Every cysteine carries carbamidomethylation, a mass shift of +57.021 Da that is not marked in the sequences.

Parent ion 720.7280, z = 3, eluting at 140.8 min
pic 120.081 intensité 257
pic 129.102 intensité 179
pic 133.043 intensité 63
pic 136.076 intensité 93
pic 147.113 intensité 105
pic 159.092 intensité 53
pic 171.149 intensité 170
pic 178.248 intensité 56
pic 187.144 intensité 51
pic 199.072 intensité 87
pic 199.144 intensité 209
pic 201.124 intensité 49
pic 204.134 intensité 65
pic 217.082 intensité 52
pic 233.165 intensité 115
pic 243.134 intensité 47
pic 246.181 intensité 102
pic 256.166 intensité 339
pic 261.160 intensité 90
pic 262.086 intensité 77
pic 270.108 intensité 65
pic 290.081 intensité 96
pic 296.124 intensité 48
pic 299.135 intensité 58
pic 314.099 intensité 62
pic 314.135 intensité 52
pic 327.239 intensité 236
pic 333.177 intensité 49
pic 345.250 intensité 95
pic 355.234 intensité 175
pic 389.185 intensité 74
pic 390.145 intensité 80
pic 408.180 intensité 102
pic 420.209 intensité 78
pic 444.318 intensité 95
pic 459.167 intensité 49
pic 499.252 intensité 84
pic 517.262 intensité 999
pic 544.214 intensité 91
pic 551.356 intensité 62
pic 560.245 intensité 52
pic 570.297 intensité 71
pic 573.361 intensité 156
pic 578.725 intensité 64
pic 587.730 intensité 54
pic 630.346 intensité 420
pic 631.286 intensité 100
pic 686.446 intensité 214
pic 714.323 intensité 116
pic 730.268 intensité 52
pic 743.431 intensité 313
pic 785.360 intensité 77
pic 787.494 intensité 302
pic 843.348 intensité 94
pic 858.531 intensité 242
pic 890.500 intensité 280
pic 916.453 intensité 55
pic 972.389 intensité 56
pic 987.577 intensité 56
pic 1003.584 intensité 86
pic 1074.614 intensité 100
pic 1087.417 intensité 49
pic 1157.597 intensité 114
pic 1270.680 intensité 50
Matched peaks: 147.113 [y1 +K]; 204.134 [y2 +G]; 333.177 [y3 +E]; 420.209 [y4 +S]; 517.262 [y5 +P]; 630.346 [y6 +L]; 743.431 [y7 +I]; 890.500 [y8 +F]; 1003.584 [y9 +L]; 1074.614 [y10 +A]; 199.144 [b2 +VV]; 256.166 [b3 +G]; 355.234 [b4 +V]; 1157.597 [b12]; 1270.680 [b13 +L]; 129.102 [y1-H2O]; 499.252 [y5-H2O]; 171.149 [a2]; 327.239 [a4]; 199.072 [internal-SE-H2O]; 217.082 [internal-SE]; 233.165 [internal-LF-CO]; 261.160 [internal-LF]; 296.124 [internal-PSE-H2O]; 314.135 [internal-PSE]; 389.185 [internal-PYQ]; 560.245 [internal-PYQGN]; 631.286 [internal-PYQGNA]; 120.081 [immonium F]; 136.076 [immonium Y]
Interpretation: VVGVPYQGNATALFILPSEGK
Conf.: 99%
Molecular formula: C100H158N24O29 | Explained intensity: 63% | Neutral mass: 2159.162 Da
Probably mixed in: CEVM(ox)HGIEDSEATLEVVVK (3+, m/z 721.01): 246.181 [y2]; 290.081 [b2]; 345.250 [y3]; 444.318 [y4]; 573.361 [y5]; 686.446 [y6]; 730.268 [b6]; 787.494 [y7]; 843.348 [b7]; 858.531 [y8]; 972.389 [b8]; 987.577 [y9]; 1087.417 [b9]

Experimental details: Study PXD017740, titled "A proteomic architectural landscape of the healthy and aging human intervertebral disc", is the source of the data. Species sampled: Homo sapiens. Experimental condition: material: intervertebral disc; extract: 4M guanidine hydrochloride extract, tryptic peptides; fraction: high pH reversed-phase fraction 2. Proteolysis was carried out with trypsin. Mass spectrometer: Orbitrap Fusion Lumos. Fragmentation method: HCD.